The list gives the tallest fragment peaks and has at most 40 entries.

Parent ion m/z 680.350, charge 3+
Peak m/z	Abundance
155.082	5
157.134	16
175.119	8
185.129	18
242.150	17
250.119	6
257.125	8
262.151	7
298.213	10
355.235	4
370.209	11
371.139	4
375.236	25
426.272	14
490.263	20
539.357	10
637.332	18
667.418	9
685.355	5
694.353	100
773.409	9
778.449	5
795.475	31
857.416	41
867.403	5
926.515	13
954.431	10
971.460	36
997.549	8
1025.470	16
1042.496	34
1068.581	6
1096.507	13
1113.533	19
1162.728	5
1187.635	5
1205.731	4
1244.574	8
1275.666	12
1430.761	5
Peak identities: y1 +R (175.119), y2 +S (262.151), y3 +I (375.236), y4 +D (490.263), y5 +F (637.332), y6 +G (694.353), y7 +Y (857.416), y8 +N (971.460), y9 +A (1042.496), y10 +A (1113.533), y11 +M (1244.574), b2 +AL (185.129), b3 +L (298.213), b4 +Q (426.272), b5 +I (539.357), b6 +Q (667.418), b7 +Q (795.475), b8 +M (926.515), b9 +A (997.549), b10 +A (1068.581), y8-NH3 (954.431), y9-NH3 (1025.470), y10-NH3 (1096.507), b7-NH3 (778.449), a2 (157.134), internal LQ (242.150), internal QQ (257.125), internal LLQ (355.235), internal QIQ (370.209)
Ranking:
1) ALLQIQQMAANYGFDISR | near certain
Molecular formula: C90H143N25O27S; Theoretical neutral mass: 2038.0306 Da; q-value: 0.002; Observed mass: 2038.028 Da; Residues the ladder does not order: A1-L2

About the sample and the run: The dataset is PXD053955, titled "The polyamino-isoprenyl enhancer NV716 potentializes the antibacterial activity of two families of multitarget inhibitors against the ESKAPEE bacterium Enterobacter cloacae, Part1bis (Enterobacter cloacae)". This one is from Enterobacter cloacae. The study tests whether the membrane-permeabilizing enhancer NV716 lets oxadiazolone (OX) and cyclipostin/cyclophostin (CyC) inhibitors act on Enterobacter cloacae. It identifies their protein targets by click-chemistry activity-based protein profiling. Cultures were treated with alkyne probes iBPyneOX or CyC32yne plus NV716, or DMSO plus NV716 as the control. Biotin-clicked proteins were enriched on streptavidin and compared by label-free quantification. The sample: strain: ATCC 23355; material: cell lysate; extract: streptavidin enrichment of click-labelled proteins. Protease: trypsin. Acquisition was done on Q Exactive Plus. Note that fragments of known charge are reported as if singly charged.